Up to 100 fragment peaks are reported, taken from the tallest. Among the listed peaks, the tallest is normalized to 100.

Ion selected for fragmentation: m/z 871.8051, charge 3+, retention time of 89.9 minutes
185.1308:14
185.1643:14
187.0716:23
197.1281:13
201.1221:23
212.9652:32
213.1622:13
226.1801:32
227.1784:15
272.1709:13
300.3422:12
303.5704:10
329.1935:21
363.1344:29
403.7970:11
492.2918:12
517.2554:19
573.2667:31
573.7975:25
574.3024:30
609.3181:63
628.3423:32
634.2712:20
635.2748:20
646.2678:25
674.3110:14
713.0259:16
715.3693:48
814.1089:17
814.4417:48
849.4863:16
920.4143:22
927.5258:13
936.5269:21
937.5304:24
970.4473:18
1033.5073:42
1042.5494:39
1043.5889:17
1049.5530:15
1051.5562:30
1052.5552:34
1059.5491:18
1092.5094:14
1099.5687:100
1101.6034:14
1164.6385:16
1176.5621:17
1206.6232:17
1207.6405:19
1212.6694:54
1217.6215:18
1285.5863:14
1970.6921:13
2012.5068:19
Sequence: M[Oxidation]SQPIPSYLIALAIGDLVSAEVGPR - confident, 99%
PTMs: oxidation on M1
Mass error: +1.9 ppm
Bond coverage: 14 of 24
Neutral mass: 2612.393 Da
Identified fragments: [(272.1709, "y_2"), (329.1935, "y_3"), (628.3423, "y_6"), (715.3693, "y_7"), (814.4417, "y_8"), (927.5258, "y_9"), (1042.5494, "y_10"), (1099.5687, "y_11"), (1212.6694, "y_12"), (363.1344, "b_3"), (573.2667, "b_5"), (920.4143, "b_8"), (1033.5073, "b_9"), (1217.6215, "b_11")]

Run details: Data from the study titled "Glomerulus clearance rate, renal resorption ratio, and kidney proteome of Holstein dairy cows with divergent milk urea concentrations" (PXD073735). The sample derives from Bos taurus. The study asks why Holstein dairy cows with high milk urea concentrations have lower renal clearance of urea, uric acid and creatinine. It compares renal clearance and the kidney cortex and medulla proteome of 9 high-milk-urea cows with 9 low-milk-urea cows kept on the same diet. Kidney cortex and medulla powder was lysed, separated by SDS-PAGE, and each lane cut into 10 slices for in-gel trypsin digestion. Peptides were run on EASY-nLC 1200 C18 nanoLC with a Q Exactive HF Orbitrap; slice data merged per animal. Conditions of this sample: strain: German Holstein; material: kidney cortex and medulla; medium: total mixed ration, 15% crude protein. Enzyme: trypsin. Source instrument: Q Exactive HF.